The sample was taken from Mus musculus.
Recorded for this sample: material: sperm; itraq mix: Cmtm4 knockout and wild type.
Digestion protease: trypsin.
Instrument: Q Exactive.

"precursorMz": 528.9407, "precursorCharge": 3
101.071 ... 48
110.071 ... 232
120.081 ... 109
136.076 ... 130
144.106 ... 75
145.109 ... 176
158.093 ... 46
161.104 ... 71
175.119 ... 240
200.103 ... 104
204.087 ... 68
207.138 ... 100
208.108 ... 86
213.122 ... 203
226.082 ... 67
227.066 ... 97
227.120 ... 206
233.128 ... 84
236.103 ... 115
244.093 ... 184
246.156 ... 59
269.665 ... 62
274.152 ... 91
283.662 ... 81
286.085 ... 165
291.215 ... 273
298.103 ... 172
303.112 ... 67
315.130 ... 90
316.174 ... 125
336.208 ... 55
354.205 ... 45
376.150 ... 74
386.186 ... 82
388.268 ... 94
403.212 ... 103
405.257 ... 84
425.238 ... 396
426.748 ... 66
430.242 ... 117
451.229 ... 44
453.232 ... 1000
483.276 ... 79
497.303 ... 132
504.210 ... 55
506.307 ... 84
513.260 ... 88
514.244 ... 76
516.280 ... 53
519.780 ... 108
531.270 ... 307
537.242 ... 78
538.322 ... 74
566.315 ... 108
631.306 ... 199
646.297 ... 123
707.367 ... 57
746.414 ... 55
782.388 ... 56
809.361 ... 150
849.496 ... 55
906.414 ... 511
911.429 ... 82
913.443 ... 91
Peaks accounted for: 101.071 -> imm(Q), 110.071 -> imm(H), 136.076 -> imm(Y), 145.109 -> whole tag, 158.093 -> y1-NH3, 175.119 -> y1, 227.120 -> b4²⁺, 244.093 -> int(DQ), 283.662 -> b5²⁺, 316.174 -> b3, 376.150 -> int(PYD), 386.186 -> y3-NH3, 403.212 -> y3, 425.238 -> a4, 453.232 -> b4, 504.210 -> int(PYDQ), 513.260 -> y4-H2O, 514.244 -> y4-NH3, 531.270 -> y4, 538.322 -> a5, 566.315 -> b5, 646.297 -> y5, 809.361 -> y6, 906.414 -> y7
Peptide: [iTRAQ4plex]-GGGHILPYDQPMR
Conf.: 99%
Precursor mass error: +0.2 ppm
Share of listed intensity explained: 55%
From protein: Probable serine carboxypeptidase CPVL (Cpvl, Q9D3S9)